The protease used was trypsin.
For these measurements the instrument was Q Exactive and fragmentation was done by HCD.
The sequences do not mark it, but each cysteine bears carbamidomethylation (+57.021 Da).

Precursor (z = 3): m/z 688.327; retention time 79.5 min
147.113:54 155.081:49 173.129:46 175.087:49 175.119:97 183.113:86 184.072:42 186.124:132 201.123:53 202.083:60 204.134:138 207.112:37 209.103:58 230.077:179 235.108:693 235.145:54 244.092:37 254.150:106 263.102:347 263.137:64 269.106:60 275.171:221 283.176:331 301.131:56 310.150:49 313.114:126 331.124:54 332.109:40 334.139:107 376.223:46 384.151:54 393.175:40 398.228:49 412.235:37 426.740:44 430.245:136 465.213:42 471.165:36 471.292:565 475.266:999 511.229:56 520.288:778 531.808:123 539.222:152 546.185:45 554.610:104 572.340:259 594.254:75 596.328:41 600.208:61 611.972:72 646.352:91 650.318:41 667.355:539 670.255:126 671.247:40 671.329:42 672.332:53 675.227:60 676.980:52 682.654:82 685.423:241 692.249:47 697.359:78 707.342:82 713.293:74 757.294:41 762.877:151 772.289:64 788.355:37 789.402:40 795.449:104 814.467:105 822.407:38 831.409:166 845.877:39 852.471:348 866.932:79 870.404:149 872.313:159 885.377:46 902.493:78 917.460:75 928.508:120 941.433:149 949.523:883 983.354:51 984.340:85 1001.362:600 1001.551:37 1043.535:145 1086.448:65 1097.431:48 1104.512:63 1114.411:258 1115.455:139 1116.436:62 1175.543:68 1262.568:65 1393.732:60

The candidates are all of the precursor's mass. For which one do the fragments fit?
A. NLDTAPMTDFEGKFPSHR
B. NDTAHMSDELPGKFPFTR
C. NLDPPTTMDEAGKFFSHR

(B)
The b and y ions that match come to 1 for A, 22 for B and 2 for C.

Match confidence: 0.99
Explained peaks: {"int PG": 155.081, "y1": 175.119, "int GK": 186.124, "a2": 202.083, "int AH": 209.103, "b2": 230.077, "int HM": 269.106, "int PGK": 283.176, "int TAH": 310.150, "b3-H2O": 313.114, "b3": 331.124, "int SDE": 332.109, "b4-H2O": 384.151, "y6^2": 398.228, "y7^2": 426.740, "int PGKF": 430.245, "int HMSD": 471.165, "y8^2": 475.266, "a5": 511.229, "y4": 520.288, "y9^2": 531.808, "b5": 539.222, "y10^2": 596.328, "y16^3": 611.972, "y5": 667.355, "b6": 670.255, "precursor-NH3^3": 682.654, "y12^2": 697.359, "b7": 757.294, "y13^2": 762.877, "y6": 795.449, "y14-H2O^2": 822.407, "y14^2": 831.409, "y7": 852.471, "y15^2": 866.932, "b8": 872.313, "y8": 949.523, "b9-H2O": 983.354, "b9-NH3": 984.340, "b9": 1001.362}